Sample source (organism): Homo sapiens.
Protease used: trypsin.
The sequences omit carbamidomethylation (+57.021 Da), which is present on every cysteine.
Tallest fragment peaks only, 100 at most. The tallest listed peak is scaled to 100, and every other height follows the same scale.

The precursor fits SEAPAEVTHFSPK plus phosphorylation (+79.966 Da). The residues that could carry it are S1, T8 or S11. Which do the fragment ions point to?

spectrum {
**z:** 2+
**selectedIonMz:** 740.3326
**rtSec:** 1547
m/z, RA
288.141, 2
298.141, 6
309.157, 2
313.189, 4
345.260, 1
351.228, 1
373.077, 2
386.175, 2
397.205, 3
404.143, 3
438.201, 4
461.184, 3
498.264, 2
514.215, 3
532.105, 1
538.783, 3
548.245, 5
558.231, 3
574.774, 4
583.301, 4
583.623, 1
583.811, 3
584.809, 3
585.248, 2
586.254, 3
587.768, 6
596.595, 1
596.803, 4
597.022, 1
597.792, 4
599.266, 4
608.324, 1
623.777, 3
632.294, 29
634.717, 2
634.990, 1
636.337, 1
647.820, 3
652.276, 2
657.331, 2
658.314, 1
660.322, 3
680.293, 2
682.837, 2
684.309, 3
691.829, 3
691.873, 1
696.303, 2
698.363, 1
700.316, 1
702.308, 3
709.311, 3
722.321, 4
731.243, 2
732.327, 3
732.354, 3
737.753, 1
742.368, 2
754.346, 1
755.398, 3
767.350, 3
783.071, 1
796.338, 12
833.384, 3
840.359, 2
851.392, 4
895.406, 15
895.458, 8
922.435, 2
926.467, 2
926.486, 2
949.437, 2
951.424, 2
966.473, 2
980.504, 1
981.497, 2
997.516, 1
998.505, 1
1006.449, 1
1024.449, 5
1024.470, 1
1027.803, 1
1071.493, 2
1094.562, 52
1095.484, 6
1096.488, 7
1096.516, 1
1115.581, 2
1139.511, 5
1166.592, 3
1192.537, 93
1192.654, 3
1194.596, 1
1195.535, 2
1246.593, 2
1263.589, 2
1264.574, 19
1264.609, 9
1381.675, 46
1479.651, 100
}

Placement on S11 fits y_4 at 558.231 and b_9 at 922.435; placement on T8 does not. A fit to y_11^2 at 632.294, y_7 at 895.406 and y_10 at 1192.537 is obtained with S11 and not with S1. Site assignment: S11 (SEAPAEVTHFS(ph)PK).

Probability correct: 0.98
Annotation: {"int. EAP": 298.141, "y_3-H3PO4": 313.189, "int. PAEV": 397.205, "b_5-H2O": 438.201, "y_9^2": 548.245, "y_4": 558.231, "y_11-H3PO4^2": 583.301, "b_6": 585.248, "y_10-H2O^2": 587.768, "y_11-NH3^2": 623.777, "y_11^2": 632.294, "y_12-H3PO4^2": 647.820, "y_6-H3PO4": 698.363, "b_8-H2O": 767.350, "y_6": 796.338, "y_7": 895.406, "b_9": 922.435, "y_8-H3PO4": 926.467, "y_9-H3PO4": 997.516, "y_8-H2O": 1006.449, "y_8": 1024.449, "y_10-H3PO4": 1094.562, "y_9": 1095.484, "y_9 13C": 1096.488, "y_10": 1192.537, "y_11": 1263.589, "precursor": 1479.651}